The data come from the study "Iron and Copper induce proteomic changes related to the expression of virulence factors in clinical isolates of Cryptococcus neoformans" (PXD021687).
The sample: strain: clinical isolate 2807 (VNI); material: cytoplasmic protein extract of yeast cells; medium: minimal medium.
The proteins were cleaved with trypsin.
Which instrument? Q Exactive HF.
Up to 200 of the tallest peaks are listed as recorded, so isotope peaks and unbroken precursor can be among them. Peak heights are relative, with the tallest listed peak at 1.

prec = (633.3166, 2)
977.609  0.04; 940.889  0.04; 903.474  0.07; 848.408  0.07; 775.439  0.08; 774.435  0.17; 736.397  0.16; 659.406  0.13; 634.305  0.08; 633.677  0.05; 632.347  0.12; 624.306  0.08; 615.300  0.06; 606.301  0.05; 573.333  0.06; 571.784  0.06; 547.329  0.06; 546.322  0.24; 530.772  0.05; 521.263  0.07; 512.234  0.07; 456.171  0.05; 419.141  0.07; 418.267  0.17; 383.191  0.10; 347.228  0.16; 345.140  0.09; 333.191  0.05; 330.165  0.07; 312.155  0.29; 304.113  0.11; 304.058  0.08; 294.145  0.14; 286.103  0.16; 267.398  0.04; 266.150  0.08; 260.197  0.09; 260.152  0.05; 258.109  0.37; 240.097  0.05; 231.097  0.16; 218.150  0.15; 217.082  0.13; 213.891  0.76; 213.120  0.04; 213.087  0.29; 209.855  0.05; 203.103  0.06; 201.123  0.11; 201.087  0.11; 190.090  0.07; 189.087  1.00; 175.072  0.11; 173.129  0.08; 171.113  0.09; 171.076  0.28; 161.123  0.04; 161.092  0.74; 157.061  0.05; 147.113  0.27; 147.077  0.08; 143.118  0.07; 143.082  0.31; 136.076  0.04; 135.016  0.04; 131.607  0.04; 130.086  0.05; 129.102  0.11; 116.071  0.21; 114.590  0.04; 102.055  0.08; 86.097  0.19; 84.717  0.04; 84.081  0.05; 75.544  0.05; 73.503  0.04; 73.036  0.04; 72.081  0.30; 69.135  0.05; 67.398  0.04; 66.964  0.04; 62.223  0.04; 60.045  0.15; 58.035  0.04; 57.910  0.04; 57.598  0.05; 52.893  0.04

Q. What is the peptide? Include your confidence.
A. STSSEDIQASLK
Posterior probability: 0.99

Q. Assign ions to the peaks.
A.
  147.113 y1
  260.197 y2
  347.228 y3
  418.267 y4
  546.322 y5
  659.406 y6
  774.435 y7
  903.474 y8
  189.087 b2
  129.102 y1-H2O
  130.086 y1-NH3
  171.076 b2-H2O
  258.109 b3-H2O
  345.140 b4-H2O
  60.045 a1
  161.092 a2
  624.306 prec-H2O++
  147.077 internal SS-CO
  157.061 internal SS-H2O
  173.129 internal SL-CO
  175.072 internal SS
  201.123 internal SL
  217.082 internal SE
  286.103 internal SSE-H2O
  304.113 internal SSE
  419.141 internal SSED
  84.081 immonium K-NH3
  86.097 immonium L/I
  102.055 immonium E
  190.090 b2 M+1
  547.329 y5 M+1
  775.439 y7 M+1

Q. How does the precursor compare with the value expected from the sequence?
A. The calculated m/z comes out at 633.3146, for an error of +3.1 ppm.